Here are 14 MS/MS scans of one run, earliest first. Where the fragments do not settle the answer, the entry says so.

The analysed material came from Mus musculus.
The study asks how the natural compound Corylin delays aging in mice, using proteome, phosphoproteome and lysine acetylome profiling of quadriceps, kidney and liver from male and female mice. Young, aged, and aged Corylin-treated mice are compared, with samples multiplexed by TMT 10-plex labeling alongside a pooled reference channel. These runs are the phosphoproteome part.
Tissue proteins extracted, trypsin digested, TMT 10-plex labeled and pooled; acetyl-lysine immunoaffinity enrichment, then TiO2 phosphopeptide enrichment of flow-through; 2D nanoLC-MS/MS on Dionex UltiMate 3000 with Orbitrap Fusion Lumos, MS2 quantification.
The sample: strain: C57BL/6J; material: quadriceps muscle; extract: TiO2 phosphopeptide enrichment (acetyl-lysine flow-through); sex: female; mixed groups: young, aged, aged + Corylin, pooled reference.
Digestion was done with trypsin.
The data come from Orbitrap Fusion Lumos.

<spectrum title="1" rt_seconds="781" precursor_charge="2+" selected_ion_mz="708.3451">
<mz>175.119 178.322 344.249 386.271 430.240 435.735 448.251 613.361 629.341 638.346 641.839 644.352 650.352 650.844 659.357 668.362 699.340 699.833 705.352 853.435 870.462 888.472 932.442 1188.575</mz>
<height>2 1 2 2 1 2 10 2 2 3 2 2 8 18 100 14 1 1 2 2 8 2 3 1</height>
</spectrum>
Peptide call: (tmt)-RSAS(ph)AADVSSR
Match confidence: 45%
Alternatives: (tmt)-RS(ph)ASAADVSSR (prob. 40%)
The site of the modification is ambiguous.
Precursor neutral mass: 1414.676 Da
Peak assignments for the leading candidate: 175.119 y1, 386.271 b1, 430.240 y4-H2O, 435.735 b7-H3PO4^2, 448.251 y4, 613.361 b4-H3PO4, 659.357 parent-H3PO4^2, 699.340 parent-H2O^2, 699.833 parent-NH3^2, 705.352 y7, 870.462 b7-H3PO4, 932.442 y10-H3PO4

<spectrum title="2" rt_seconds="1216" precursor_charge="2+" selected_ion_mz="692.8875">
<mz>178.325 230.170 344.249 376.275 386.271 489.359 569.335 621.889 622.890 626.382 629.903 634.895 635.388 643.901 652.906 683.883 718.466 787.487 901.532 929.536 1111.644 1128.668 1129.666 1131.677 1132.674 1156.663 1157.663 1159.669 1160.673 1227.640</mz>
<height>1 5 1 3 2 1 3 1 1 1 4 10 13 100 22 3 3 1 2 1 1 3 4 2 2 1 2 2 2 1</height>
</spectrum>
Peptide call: (tmt)-RNS(ph)TQLK(tmt)
Match confidence: 98%
Modifications: a TMT 6/10/11-plex tag on the N-terminus, phosphorylation on S3 and a TMT 6/10/11-plex tag on K7; Precursor neutral mass: 1383.760 Da
Peak assignments: 230.170 whole tag, 376.275 y1, 386.271 b1, 489.359 y2, 569.335 b3-H3PO4, 643.901 parent-H3PO4^2, 683.883 parent-H2O^2, 718.466 y4, 787.487 y5-H3PO4, 901.532 y6-H3PO4

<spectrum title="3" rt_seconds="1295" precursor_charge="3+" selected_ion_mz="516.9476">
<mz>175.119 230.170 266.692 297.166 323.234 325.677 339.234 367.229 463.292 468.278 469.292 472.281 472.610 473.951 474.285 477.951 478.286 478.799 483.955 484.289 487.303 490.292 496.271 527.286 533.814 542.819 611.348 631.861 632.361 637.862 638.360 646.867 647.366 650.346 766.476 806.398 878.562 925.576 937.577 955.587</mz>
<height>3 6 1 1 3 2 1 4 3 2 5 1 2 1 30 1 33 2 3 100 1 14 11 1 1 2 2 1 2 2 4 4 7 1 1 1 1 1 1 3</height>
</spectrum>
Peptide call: (tmt)-HEPGSS(ph)LK(tmt)R
Match confidence: 50%
Alternatives: (tmt)-HEPGS(ph)SLK(tmt)R (prob. 50%)
The site of the modification is ambiguous.
Precursor neutral mass: 1547.821 Da
Peak assignments for the leading candidate: 175.119 y1, 230.170 whole tag, 266.692 y2^2, 297.166 b3^2, 323.234 y3^2, 325.677 b4^2, 339.234 a1, 367.229 b1, 468.278 a2, 484.289 parent-H3PO4^3, 496.271 b2, 527.286 y7^2, 542.819 y8-H3PO4^2, 650.346 b4, 806.398 b6-H3PO4, 955.587 y7-H3PO4

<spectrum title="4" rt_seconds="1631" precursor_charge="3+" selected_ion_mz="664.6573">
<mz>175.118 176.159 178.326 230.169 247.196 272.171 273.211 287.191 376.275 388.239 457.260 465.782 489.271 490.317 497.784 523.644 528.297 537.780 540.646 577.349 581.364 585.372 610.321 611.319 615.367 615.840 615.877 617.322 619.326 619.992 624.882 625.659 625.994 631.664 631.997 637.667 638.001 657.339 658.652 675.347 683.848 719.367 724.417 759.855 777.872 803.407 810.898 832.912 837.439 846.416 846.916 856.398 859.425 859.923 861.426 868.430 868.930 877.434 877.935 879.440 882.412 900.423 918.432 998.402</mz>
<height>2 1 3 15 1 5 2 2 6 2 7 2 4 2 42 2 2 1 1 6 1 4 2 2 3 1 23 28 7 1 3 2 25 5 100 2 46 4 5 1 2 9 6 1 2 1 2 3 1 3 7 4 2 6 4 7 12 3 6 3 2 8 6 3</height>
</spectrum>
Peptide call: (tmt)-GTS(ph)AEQDNRFSNK(tmt)
Match confidence: 98%
Modifications: a TMT 6/10/11-plex tag on the N-terminus, phosphorylation on S3 and a TMT 6/10/11-plex tag on K13; Precursor neutral mass: 1990.950 Da
Peak assignments: 230.169 whole tag, 287.191 b1, 376.275 y1, 388.239 b2, 457.260 b3-H3PO4, 489.271 y6-NH3^2, 490.317 y2, 497.784 y6^2, 528.297 b4-H3PO4, 577.349 y3, 610.321 y8-H2O^2, 619.326 y8^2, 631.997 parent-H3PO4^3, 657.339 b5-H3PO4, 658.652 parent-H2O^3, 683.848 y9^2, 719.367 y10^2, 724.417 y4, 759.855 b12-H3PO4^2, 900.423 b7-H3PO4, 998.402 b7

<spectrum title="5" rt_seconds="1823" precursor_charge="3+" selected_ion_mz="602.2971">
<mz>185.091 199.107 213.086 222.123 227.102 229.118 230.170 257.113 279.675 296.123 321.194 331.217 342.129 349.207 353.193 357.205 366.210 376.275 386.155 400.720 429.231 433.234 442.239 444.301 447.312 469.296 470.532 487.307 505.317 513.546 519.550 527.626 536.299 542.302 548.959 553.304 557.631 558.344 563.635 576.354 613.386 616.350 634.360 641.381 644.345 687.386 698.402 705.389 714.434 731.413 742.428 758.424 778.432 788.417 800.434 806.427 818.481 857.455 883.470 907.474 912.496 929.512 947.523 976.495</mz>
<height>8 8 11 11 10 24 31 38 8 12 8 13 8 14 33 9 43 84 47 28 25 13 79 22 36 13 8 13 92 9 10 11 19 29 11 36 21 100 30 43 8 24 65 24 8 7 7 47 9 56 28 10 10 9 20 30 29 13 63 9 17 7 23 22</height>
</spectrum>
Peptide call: (tmt)-TLNM(ox)TTS(ph)PEEK(tmt)
Match confidence: 99%
Modifications: a TMT 6/10/11-plex tag on the N-terminus, oxidation on M4, phosphorylation on S7 and a TMT 6/10/11-plex tag on K11; Precursor neutral mass: 1803.869 Da
Peak assignments: 199.107 internal-PE-CO, 227.102 internal-PE, 230.170 whole tag, 331.217 b1, 357.205 y4-H2O^2, 366.210 y4^2, 376.275 y1, 400.720 y5-H3PO4^2, 444.301 b2, 487.307 y2-H2O, 505.317 y2, 558.344 b3, 616.350 y3-H2O, 634.360 y3, 641.381 b4-CH4SO, 731.413 y4, 742.428 b5-CH4SO, 778.432 a5, 788.417 b5-H2O, 800.434 y5-H3PO4, 806.427 b5, 907.474 b6, 976.495 b7-H3PO4

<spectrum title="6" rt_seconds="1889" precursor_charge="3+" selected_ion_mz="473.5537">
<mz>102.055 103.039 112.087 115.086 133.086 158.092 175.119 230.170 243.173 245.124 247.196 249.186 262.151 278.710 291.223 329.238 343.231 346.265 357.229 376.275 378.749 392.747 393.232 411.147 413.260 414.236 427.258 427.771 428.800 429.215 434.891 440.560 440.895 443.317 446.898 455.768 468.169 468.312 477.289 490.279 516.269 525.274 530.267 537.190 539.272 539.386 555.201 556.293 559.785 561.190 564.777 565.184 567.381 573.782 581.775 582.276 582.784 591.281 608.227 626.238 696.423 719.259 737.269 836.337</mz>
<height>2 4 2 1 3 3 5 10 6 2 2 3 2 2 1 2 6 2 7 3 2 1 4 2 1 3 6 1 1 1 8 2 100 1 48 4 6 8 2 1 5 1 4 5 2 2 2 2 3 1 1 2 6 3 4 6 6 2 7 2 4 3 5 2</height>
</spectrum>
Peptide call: (tmt)-VRVEAS(ph)GC(mmts)SR
Match confidence: 99%
Modifications: a TMT 6/10/11-plex tag on the N-terminus, phosphorylation on S6 and methylthio (MMTS) blocking on C8; Precursor neutral mass: 1417.639 Da
Peak assignments: 102.055 Imm-E, 112.087 Imm-R-NH3, 158.092 y1-NH3, 175.119 y1, 230.170 whole tag, 243.173 b2^2, 245.124 y2-NH3, 262.151 y2, 329.238 b1, 357.229 b4^2, 392.747 b5^2, 411.147 y3, 427.258 b6-H3PO4^2, 440.895 parent-H3PO4^3, 455.768 b7-H3PO4^2, 468.169 y4, 468.312 b2-NH3, 530.267 b8-H3PO4^2, 537.190 y5-H3PO4, 567.381 b3-NH3, 573.782 b9-H3PO4^2, 608.227 y6-H3PO4, 696.423 b4-NH3, 737.269 y7-H3PO4, 836.337 y8-H3PO4

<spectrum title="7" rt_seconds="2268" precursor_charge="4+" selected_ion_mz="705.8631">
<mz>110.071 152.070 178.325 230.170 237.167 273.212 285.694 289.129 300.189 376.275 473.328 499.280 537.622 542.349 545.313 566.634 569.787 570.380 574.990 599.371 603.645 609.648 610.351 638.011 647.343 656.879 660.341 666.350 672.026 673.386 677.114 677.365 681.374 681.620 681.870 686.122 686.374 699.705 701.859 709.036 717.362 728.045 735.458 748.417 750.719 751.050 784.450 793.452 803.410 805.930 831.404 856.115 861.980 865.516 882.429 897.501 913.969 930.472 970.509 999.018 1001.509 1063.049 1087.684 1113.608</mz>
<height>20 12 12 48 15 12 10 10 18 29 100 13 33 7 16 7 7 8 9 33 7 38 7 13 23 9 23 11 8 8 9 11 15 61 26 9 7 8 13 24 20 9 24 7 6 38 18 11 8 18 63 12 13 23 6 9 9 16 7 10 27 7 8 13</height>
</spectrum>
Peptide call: (tmt)-LSDDGNVAHK(tmt)NSELGQGS(ph)PK(tmt)
Match confidence: 90%
Modifications: a TMT 6/10/11-plex tag on the N-terminus, a TMT 6/10/11-plex tag on K10, phosphorylation on S18 and a TMT 6/10/11-plex tag on K20; Precursor neutral mass: 2819.423 Da
Peak assignments: 110.071 Imm-H, 230.170 whole tag, 237.167 y2^2, 300.189 y4-H3PO4^2, 376.275 y1, 473.328 y2, 499.280 b10^3, 542.349 y3-H3PO4, 545.313 b3, 569.787 b9^2, 599.371 y4-H3PO4, 660.341 b4, 681.374 parent-H3PO4^4, 717.362 b5, 748.417 b10^2, 784.450 y6-H3PO4, 803.410 a6, 831.404 b6, 882.429 y6, 930.472 b7, 1001.509 b8, 1113.608 y9-H3PO4

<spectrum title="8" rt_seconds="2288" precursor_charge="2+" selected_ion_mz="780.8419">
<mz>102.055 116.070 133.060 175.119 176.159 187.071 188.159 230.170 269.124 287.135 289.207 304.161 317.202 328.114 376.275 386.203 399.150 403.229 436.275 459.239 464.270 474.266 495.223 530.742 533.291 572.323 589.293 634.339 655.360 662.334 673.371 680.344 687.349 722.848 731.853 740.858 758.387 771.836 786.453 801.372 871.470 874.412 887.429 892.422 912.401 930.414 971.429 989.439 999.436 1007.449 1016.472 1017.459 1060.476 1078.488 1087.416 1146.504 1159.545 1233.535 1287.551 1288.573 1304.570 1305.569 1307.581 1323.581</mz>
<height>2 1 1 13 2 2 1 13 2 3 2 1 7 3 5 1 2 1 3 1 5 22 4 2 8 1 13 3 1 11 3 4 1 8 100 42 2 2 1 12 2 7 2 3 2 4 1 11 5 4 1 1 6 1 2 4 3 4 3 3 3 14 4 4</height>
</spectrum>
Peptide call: (tmt)-SFS(ph)EPDDAVER
Match confidence: 99%
Modifications: a TMT 6/10/11-plex tag on the N-terminus and phosphorylation on S3; Precursor neutral mass: 1559.669 Da
Peak assignments: 102.055 Imm-E, 175.119 y1, 187.071 internal-DA, 230.170 whole tag, 287.135 y2-NH3, 289.207 a1, 304.161 y2, 317.202 b1, 328.114 internal-PDD, 386.203 y3-NH3, 399.150 internal-PDDA, 403.229 y3, 436.275 a2, 464.270 b2, 474.266 y4, 533.291 b3-H3PO4, 589.293 y5, 662.334 b4-H3PO4, 731.853 parent-H3PO4^2, 771.836 parent-H2O^2, 801.372 y7, 874.412 b6-H3PO4, 912.401 y8-H2O, 930.414 y8, 989.439 b7-H3PO4, 999.436 y9-H3PO4, 1060.476 b8-H3PO4, 1087.416 b7, 1146.504 y10-H3PO4, 1159.545 b9-H3PO4

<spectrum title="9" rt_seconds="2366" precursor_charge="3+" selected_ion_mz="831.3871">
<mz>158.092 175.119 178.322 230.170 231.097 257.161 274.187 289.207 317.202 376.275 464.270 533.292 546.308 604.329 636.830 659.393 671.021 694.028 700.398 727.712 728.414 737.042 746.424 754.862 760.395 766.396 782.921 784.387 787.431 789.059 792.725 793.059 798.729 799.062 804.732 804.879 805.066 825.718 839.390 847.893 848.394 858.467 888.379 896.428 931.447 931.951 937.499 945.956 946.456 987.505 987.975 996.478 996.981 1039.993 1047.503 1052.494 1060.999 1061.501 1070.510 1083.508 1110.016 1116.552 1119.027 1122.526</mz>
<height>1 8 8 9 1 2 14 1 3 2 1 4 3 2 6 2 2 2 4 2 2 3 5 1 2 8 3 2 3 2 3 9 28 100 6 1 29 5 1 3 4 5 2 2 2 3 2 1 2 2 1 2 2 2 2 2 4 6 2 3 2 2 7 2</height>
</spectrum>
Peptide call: (tmt)-SFS(ph)ASQSTDREEASPVTEVR
Match confidence: 95%
Modifications: a TMT 6/10/11-plex tag on the N-terminus and phosphorylation on S3; Precursor neutral mass: 2491.139 Da
Peak assignments: 158.092 y1-NH3, 175.119 y1, 230.170 whole tag, 257.161 y2-NH3, 274.187 y2, 289.207 a1, 317.202 b1, 464.270 b2, 533.292 b3-H3PO4, 604.329 b4-H3PO4, 636.830 y11^2, 700.398 y6, 787.431 y7, 798.729 parent-H3PO4^3, 825.718 parent-NH3^3, 847.893 b14-H3PO4^2, 848.394 b14-H3PO4^2 iso1, 858.467 y8, 896.428 b15-H3PO4^2, 931.447 y17^2, 931.951 y17^2 iso1, 945.956 b16-H3PO4^2, 946.456 b16-H3PO4^2 iso1, 987.505 y9, 996.478 b17-H3PO4^2, 996.981 b17-H3PO4^2 iso1, 1060.999 b18-H3PO4^2, 1061.501 b18-H3PO4^2 iso1, 1116.552 y10, 1122.526 b9-H3PO4

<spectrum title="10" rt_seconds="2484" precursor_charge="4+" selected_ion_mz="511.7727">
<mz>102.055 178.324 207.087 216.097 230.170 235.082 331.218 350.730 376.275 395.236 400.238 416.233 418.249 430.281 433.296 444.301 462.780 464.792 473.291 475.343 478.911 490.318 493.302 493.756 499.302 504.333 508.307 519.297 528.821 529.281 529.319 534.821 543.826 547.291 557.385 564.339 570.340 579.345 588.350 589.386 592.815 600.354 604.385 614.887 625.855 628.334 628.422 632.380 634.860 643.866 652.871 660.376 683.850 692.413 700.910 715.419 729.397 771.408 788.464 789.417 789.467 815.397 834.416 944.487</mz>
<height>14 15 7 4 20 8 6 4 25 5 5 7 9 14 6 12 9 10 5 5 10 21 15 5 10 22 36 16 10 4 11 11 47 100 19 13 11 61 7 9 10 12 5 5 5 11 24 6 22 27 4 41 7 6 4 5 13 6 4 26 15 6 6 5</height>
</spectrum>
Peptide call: (tmt)-TSELEAASS(ph)VREVK(tmt)
Match confidence: 95%
Alternatives: (tmt)-TSELEAAS(ph)SVREVK(tmt) (prob. 5%)
The site of the modification is ambiguous.
Modifications: a TMT 6/10/11-plex tag on the N-terminus, phosphorylation on S9 and a TMT 6/10/11-plex tag on K14; Precursor neutral mass: 2043.062 Da
Peak assignments for the leading candidate: 102.055 Imm-E, 230.170 whole tag, 331.218 b1, 376.275 y1, 400.238 b2-H2O, 418.249 b2, 430.281 y5^2, 464.792 y6-H3PO4^2, 475.343 y2, 508.307 y7-H3PO4^2, 519.297 a3, 529.281 b3-H2O, 543.826 y8-H3PO4^2, 547.291 b3, 579.345 y9-H3PO4^2, 592.815 y8^2, 604.385 y3, 628.334 y9^2, 632.380 a4, 643.866 y10-H3PO4^2, 660.376 b4, 683.850 y10-H2O^2, 771.408 b5-H2O, 789.417 b5

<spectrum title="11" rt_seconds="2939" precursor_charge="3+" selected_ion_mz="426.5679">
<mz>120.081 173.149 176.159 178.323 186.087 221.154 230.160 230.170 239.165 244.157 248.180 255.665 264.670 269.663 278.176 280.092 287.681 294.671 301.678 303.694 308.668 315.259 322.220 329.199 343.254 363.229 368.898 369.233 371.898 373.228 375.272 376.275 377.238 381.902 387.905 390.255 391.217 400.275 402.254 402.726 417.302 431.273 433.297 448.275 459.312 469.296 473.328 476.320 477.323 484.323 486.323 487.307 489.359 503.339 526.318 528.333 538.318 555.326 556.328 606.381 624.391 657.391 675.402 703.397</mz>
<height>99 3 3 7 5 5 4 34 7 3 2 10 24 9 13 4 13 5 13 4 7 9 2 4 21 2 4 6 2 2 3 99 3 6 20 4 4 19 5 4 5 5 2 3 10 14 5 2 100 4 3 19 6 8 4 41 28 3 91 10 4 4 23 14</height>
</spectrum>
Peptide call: (tmt)-LGSS(ph)FTK(tmt)
Match confidence: 95%
Modifications: a TMT 6/10/11-plex tag on the N-terminus, phosphorylation on S4 and a TMT 6/10/11-plex tag on K7; Precursor neutral mass: 1276.682 Da
Peak assignments: 120.081 Imm-F, 230.160 y2-H2O^2, 230.170 whole tag, 239.165 y2^2, 303.694 y3-H2O^2, 315.259 a1, 343.254 b1, 376.275 y1, 400.275 b2, 459.312 a3, 469.296 b3-H2O, 477.323 y2, 487.307 b3, 556.328 b4-H3PO4, 606.381 y3-H2O, 624.391 y3, 703.397 b5-H3PO4

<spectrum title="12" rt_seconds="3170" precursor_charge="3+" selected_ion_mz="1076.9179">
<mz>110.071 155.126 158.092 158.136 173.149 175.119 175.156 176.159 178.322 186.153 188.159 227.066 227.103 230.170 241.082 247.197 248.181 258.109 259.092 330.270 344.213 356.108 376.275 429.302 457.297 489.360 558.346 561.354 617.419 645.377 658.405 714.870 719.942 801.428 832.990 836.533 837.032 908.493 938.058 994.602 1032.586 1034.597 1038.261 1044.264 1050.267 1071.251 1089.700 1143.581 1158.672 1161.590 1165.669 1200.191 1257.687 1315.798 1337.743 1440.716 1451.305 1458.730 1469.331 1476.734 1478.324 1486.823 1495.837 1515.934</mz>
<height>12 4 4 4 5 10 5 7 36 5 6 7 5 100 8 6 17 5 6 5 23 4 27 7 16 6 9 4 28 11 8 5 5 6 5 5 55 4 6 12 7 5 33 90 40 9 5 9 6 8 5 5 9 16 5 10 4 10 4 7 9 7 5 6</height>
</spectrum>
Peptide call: (tmt)-NLTSSS(ph)LNDISDK(tmt)PEK(tmt)DQLK(tmt)
Match confidence: 60%
Alternatives: (tmt)-NLTSS(ph)SLNDISDK(tmt)PEK(tmt)DQLK(tmt) (prob. 35%)
The site of the modification is ambiguous.
Precursor neutral mass: 3227.732 Da
Peak assignments for the leading candidate: 227.103 internal-PE, 230.170 whole tag, 344.213 b1, 376.275 y1, 429.302 a2, 457.297 b2, 489.360 y2, 558.346 b3, 617.419 y3, 645.377 b4, 658.405 y7^2, 801.428 b6-H3PO4, 837.032 y8^2, 908.493 b13-H3PO4^2, 938.058 y10^2, 994.602 y11^2, 1044.264 parent-H3PO4^3, 1071.251 parent-NH3^3, 1089.700 y5, 1143.581 b9-H3PO4, 1257.687 b17-H3PO4^2, 1315.798 y7, 1337.743 y18-H3PO4^2, 1458.730 b12-H3PO4

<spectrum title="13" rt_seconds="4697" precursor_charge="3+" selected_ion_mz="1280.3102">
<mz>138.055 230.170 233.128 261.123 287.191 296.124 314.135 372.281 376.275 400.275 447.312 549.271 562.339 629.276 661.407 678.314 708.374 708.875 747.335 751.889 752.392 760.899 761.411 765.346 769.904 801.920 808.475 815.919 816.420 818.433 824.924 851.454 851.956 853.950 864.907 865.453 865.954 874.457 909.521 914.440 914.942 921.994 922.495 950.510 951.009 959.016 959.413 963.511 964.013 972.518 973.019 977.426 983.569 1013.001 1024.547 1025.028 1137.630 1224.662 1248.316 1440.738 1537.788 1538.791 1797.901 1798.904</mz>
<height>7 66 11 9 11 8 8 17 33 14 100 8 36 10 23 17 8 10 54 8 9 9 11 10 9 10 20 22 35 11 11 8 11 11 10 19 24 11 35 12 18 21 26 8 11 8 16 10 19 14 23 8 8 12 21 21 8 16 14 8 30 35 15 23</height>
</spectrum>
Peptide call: (tmt)-GIC(mmts)ES(ph)PDK(tmt)VSQVLTPYPSESLDTFVDAK(tmt)
Match confidence: 55%
Alternatives: (tmt)-GIC(mmts)ESPDK(tmt)VS(ph)QVLTPYPSESLDTFVDAK(tmt) (prob. 45%)
The site of the modification is ambiguous.
Precursor neutral mass: 3837.909 Da
Peak assignments for the leading candidate: 230.170 whole tag, 233.128 internal-PY-CO, 261.123 internal-PY, 287.191 b1, 296.124 internal-PSE-H2O, 314.135 internal-PSE, 372.281 a2, 376.275 y1, 400.275 b2, 447.312 y2, 549.271 b3, 562.339 y3, 629.276 internal-PSESLD, 661.407 y4, 678.314 b4, 708.374 b9-H3PO4^2, 708.875 b9-H3PO4^2 iso1, 747.335 b5-H3PO4, 751.889 b10-H3PO4^2, 752.392 b10-H3PO4^2 iso1, 808.475 y5, 815.919 b11-H3PO4^2, 816.420 b11-H3PO4^2 iso1, 864.907 b11^2, 865.453 b12-H3PO4^2, 865.954 b12-H3PO4^2 iso1, 909.521 y6, 914.440 b12^2, 914.942 b12^2 iso1, 921.994 b13-H3PO4^2, 922.495 b13-H3PO4^2 iso1, 959.413 b7-H3PO4, 972.518 b14-H3PO4^2, 973.019 b14-H3PO4^2 iso1, 1013.001 b14-NH3^2, 1024.547 y7, 1137.630 y8, 1224.662 y9, 1440.738 y11, 1537.788 y12, 1538.791 y12 iso1, 1797.901 y14, 1798.904 y14 iso1

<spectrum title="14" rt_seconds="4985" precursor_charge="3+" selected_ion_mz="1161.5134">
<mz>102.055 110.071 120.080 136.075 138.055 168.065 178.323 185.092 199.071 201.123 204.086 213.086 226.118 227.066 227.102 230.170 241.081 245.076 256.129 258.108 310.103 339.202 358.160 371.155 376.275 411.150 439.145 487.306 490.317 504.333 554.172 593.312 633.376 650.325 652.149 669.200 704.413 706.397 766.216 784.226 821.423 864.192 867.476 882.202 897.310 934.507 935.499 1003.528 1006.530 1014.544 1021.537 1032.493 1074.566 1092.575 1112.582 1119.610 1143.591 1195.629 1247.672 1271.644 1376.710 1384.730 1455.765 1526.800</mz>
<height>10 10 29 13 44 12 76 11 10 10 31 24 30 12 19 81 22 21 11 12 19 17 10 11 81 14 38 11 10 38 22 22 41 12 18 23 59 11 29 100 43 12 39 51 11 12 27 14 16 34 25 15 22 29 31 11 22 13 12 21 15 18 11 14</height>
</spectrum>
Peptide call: (ac)-S(ph)ES(ph)EDDDIPQLSSHTLAALQEFYAEQK(tmt)
Match confidence: 98%
Modifications: acetylation on the N-terminus, phosphorylation on S1, phosphorylation on S3 and a TMT 6/10/11-plex tag on K27; Precursor neutral mass: 3481.518 Da
Peak assignments: 102.055 Imm-E, 110.071 Imm-H, 120.080 Imm-F, 136.075 Imm-Y, 230.170 whole tag, 241.081 b2-H3PO4, 339.202 internal-IPQ, 376.275 y1, 487.306 y2-NH3, 504.333 y2, 633.376 y3, 650.325 internal-PQLSSH, 652.149 b5-H3PO4, 704.413 y4, 867.476 y5, 882.202 b7-H3PO4, 1014.544 y6, 1074.566 y17-NH3^2, 1143.591 y7, 1195.629 y19^2, 1271.644 y8, 1384.730 y9, 1455.765 y10, 1526.800 y11